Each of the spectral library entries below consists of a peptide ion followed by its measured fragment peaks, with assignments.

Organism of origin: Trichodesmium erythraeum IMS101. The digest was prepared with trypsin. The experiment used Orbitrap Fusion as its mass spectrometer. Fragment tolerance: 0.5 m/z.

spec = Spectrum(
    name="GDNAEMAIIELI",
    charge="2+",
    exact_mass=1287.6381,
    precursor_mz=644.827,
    ions=[(132.2,568,"y1"),(199.2,385),(215.1,517),(227.2,212,"y2-H2O"),(243.1,924),(245.1,999,"y2"),(286.1,244),(287.1,350,"b3"),(316.2,209),(330.1,226,"a4"),(332.1,239),(356.2,606),(358.1,349,"b4"),(399.2,219),(427.2,466),(429.1,244),(445.2,338),(469.2,236,"b5-H2O"),(470.1,212),(471.2,214),(487.1,256,"b5"),(517.2,242),(525.2,193),(540.3,200),(555.2,207),(558.2,257),(583.2,194),(596.2,250),(601.2,277,"b6-NH3"),(618.2,231,"b6"),(630.3,208),(654.2,291),(671.2,394,"b7-H2O or y6"),(672.2,528,"b7-NH3"),(689.2,631,"b7"),(690.2,206,"b7 M+1"),(784.3,421,"b8-H2O"),(785.2,659,"b8-NH3"),(786.3,232,"b8-NH3 M+1"),(802.3,710,"b8")]
)
P(correct): 99%

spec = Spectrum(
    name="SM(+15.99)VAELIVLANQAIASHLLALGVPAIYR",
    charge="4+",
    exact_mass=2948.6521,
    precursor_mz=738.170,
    ions=[(171.0,118),(175.2,108,"y1"),(235.0,119,"b2"),(243.1,118),(310.1,229,"y5 2+"),(338.2,104,"y2"),(522.3,234,"y4"),(523.3,125),(526.1,138),(534.2,120,"b5"),(551.2,120),(552.2,188),(593.3,139,"y11 2+"),(602.3,122,"y5-NH3"),(619.3,999,"y5"),(620.2,525,"y5 M+1"),(629.3,211,"b6-H2O"),(647.3,175,"b6"),(648.3,216),(718.4,111,"y6"),(719.4,158),(760.3,252,"b7"),(761.4,114,"b7 M+1"),(775.4,735,"y7"),(776.4,443,"y7 M+1"),(777.4,204),(778.3,114),(859.3,190,"b8"),(860.4,200),(878.5,109),(888.5,228,"y8"),(889.4,240),(954.5,105,"b9-H2O or y18 2+"),(959.5,283,"y9"),(960.5,192,"y9 M+1"),(1019.5,117),(1072.5,165,"y10"),(1073.6,214),(1185.7,137,"y11"),(1186.7,129,"y11 M+1")]
)
P(correct): 99%

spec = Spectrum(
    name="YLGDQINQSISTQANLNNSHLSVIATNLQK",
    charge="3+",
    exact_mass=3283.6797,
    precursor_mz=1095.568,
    ions=[(136.0,637,"imm(Y)"),(147.1,321,"y1"),(249.2,807,"a2"),(301.1,591),(317.0,326),(388.2,823,"y3"),(425.2,378),(449.2,333,"b4"),(466.1,426),(467.2,351),(482.1,308),(502.3,569,"y4"),(528.2,324),(559.2,361,"b5-H2O"),(577.3,469,"b5"),(579.2,403),(603.3,519,"y5"),(662.3,538),(674.3,999,"y6"),(690.3,346,"b6"),(770.4,340),(787.4,480,"y7"),(788.3,431),(798.4,351),(886.5,325,"y8"),(929.5,317),(973.6,733,"y9"),(974.5,705),(1031.9,402,"b19 2+"),(1033.5,317,"y19 2+"),(1068.6,540),(1074.9,445),(1077.0,325,"y20 2+"),(1077.6,370),(1078.0,578),(1086.5,479,"y10"),(1177.6,441,"y22 2+"),(1298.6,428,"y24 2+"),(1355.7,310),(1539.9,378)]
)
P(correct): 99%

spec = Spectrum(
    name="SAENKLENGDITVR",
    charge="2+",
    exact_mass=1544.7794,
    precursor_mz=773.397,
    ions=[(129.2,151),(159.0,181,"b2"),(175.1,118,"y1"),(226.1,170),(243.1,106),(244.2,172),(259.0,181),(261.1,128),(288.1,167,"b3"),(337.1,143),(372.2,82),(375.3,129,"y3"),(418.1,82),(488.3,246,"y4"),(489.3,129),(513.2,106,"b5-NH3"),(572.1,93),(589.2,129),(603.3,87,"y5"),(610.2,109),(625.2,112),(626.3,140,"b6-NH3"),(630.3,115,"y11 2+"),(643.2,95,"b6"),(643.6,89),(660.3,152,"y6"),(680.8,137),(708.4,100),(729.8,96,"y13 2+"),(743.3,128),(764.8,185),(765.3,103),(765.9,96),(903.4,999,"y8"),(904.4,503,"y8 M+1"),(909.8,82),(1016.5,656,"y9"),(1017.5,343,"y9 M+1"),(1018.5,118),(1144.5,89,"y10")]
)
P(correct): 99%